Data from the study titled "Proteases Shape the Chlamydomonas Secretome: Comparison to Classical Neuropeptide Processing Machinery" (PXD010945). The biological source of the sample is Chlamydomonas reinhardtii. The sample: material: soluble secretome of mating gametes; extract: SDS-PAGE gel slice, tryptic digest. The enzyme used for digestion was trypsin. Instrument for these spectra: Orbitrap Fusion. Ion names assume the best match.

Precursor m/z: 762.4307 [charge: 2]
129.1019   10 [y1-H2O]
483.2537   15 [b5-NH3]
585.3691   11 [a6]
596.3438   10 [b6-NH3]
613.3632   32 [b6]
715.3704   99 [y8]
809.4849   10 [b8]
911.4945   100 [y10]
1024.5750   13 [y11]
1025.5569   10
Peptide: KSGINLPVPAGGSQAK, tentative, 60% or other, tentative, 40%
Neutral mass: 1522.847 Da